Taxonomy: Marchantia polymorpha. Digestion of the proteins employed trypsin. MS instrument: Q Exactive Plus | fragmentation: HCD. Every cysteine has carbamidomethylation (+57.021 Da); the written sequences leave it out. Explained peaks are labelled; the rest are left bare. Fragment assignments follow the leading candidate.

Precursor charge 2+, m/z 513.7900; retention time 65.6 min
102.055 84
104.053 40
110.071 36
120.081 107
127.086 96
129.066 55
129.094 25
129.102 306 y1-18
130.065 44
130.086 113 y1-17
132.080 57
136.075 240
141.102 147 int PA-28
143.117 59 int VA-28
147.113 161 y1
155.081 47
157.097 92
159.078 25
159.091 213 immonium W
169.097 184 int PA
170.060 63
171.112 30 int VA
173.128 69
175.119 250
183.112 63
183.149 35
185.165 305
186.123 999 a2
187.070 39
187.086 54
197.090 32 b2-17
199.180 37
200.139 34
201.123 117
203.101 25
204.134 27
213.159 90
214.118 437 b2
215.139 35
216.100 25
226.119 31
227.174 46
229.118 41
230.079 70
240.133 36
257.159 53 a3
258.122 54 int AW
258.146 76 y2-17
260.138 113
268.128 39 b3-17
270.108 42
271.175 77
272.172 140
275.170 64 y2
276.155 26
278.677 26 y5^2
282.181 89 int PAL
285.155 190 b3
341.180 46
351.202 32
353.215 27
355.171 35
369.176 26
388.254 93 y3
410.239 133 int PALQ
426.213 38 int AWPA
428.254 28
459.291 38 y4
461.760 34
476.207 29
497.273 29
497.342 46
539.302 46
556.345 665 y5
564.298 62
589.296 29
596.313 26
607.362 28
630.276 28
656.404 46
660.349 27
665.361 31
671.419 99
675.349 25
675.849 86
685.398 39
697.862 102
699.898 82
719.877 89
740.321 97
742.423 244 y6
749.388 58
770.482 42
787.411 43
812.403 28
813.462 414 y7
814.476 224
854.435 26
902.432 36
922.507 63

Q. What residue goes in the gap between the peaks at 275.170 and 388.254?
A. For a gap of 113.084, the match is leucine or isoleucine (L/I), with residue mass 113.084.

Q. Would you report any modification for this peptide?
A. No reportable modification.

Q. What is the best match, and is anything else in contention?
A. NVAWPALQK (99%)